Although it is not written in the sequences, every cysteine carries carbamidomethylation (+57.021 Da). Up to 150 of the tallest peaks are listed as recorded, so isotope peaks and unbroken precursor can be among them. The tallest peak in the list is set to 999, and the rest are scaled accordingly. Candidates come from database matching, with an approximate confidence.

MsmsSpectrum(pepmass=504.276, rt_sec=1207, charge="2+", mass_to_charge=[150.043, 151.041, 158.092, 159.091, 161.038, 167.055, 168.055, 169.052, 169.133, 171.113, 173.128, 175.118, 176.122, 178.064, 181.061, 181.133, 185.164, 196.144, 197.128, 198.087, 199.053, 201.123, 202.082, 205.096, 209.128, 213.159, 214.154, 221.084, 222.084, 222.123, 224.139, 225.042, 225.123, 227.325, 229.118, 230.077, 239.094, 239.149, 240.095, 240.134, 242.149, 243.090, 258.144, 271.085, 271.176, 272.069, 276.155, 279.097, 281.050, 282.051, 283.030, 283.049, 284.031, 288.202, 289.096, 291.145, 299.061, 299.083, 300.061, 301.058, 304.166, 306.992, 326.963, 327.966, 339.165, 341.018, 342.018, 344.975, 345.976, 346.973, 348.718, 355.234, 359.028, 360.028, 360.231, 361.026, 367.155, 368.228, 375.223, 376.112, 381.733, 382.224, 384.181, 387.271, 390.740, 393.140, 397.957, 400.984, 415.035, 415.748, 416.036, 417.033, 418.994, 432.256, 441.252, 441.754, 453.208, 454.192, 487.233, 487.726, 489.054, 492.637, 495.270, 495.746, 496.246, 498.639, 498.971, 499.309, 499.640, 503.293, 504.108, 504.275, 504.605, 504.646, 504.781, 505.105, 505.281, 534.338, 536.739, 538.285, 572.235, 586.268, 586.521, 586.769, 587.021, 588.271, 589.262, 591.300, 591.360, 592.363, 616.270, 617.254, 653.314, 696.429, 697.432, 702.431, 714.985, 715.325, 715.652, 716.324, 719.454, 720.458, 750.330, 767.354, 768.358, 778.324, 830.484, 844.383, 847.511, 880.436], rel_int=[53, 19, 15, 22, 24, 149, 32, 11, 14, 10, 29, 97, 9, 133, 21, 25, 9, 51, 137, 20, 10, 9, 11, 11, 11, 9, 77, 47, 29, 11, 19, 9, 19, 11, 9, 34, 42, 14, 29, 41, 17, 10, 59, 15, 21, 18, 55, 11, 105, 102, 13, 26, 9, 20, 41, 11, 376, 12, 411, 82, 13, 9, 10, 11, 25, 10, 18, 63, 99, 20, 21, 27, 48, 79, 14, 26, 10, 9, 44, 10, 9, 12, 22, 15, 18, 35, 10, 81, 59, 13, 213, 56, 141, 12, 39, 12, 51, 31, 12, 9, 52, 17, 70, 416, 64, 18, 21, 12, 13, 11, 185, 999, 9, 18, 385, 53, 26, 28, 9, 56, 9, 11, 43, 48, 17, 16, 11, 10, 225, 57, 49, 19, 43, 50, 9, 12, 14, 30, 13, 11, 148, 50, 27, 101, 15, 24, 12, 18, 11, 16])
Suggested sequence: CQKGFVLR (confidence 0.90)
Modifications: only the fixed ones; Formula: C44H74N14O11S; Calculated mass: 1006.5382 Da; Backbone bonds with an ion: 7 of 7; Neutral mass: 1006.537 Da; Residues whose order the peaks leave open: none
Fragment ions: 175.118: y1+, 288.202: y2+, 387.271: y3+, 534.338: y4+, 591.360: y5+, 719.454: y6+, 360.231: y6++, 847.511: y7+, 289.096: b2+, 158.092: y1-NH3+, 271.176: y2-NH3+, 702.431: y6-NH3+, 830.484: y7-NH3+, 415.748: y7-NH3++, 271.085: b2-H2O+, 272.069: b2-NH3+, 495.270: precursor-H2O++, 504.275: precursor++, 176.122: y1+ isotope, 504.781: precursor++ isotope, 505.281: precursor++ 2nd isotope, 592.363: y5+ isotope, 720.458: y6+ isotope

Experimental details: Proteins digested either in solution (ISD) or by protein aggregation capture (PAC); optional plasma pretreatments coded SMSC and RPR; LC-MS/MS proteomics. The sample: material: plasma. Digestion protease: trypsin. The technique used to fragment the peptides was HCD.